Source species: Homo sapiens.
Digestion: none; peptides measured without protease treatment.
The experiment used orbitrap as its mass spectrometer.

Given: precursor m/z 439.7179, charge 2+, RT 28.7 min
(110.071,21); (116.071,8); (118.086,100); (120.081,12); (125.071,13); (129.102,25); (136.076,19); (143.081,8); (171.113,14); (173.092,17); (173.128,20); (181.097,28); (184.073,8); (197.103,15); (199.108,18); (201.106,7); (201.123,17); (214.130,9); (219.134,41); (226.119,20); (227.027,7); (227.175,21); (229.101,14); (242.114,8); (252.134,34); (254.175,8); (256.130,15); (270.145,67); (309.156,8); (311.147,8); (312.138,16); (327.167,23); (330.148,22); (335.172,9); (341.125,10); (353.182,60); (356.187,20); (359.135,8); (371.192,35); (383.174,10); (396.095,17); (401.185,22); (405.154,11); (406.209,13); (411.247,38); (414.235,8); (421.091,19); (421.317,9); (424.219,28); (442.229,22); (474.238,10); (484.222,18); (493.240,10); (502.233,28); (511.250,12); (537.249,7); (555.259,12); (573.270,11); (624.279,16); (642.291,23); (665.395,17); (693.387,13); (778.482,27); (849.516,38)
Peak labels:
mz,ion
118.086,y1 +V
219.134,y2 +T
229.101,b2 +MP
330.148,b3 +T
401.185,b4 +A
502.233,b5 +T
573.270,b6 +A
201.123,y2-H2O
312.138,b3-H2O
383.174,b4-H2O
484.222,b5-H2O
555.259,b6-H2O
642.291,b7-H2O
201.106,a2
474.238,a5
252.134,int PTA-H2O
270.145,int PTA
371.192,int PTAT
442.229,int PTATA
Matches:
1) MPTATASTV	confident
PTMs: none
Chemical formula: C36H63N9O14S
Precursor mass error: -0.3 ppm
Intensity explained: 41%
Backbone bonds with an ion: 7 of 8
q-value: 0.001
Protein: Mucin-5B (MUC5B, Q9HC84)
Position in protein: 4886-4894
Neutral mass: 877.421 Da
Order taken from the database: M1-P2